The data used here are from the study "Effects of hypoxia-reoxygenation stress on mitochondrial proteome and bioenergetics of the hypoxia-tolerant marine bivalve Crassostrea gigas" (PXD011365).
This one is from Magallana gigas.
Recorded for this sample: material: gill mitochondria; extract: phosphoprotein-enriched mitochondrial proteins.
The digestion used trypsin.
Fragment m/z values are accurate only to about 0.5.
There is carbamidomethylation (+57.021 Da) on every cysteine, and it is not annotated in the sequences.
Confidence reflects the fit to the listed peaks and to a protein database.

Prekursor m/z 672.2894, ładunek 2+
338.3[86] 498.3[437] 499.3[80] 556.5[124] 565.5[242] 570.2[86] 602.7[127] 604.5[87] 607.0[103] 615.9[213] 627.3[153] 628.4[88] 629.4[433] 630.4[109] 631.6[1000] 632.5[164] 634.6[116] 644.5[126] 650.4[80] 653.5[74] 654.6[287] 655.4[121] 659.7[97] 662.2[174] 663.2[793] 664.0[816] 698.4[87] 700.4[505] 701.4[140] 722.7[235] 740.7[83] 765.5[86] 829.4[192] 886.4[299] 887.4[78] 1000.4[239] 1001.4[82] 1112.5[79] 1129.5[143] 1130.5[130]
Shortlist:
  LTENGEAMCYR - 0.99
Monoisotopic mass: 1342.5646 Da
Precursor error: -0.2 ppm
Matched intensity: 54%
Bond coverage: 9 of 10
Residues the ladder does not order: Y10-R11
Matched peaks: y2 at 338.3, y3 at 498.3, y3 iso1 at 499.3, y9-H2O 2+ at 556.5, y9 2+ at 565.5, y10 2+ at 615.9, b6-NH3 at 627.3, y4 at 629.4, y4 iso1 at 630.4, b6 at 644.5, prec-H2O 2+ at 663.2, b7-NH3 at 698.4, y5 at 700.4, y5 iso1 at 701.4, y6 at 829.4, y7 at 886.4, y7 iso1 at 887.4, y8 at 1000.4, y8 iso1 at 1001.4, y9-NH3 at 1112.5, y9 at 1129.5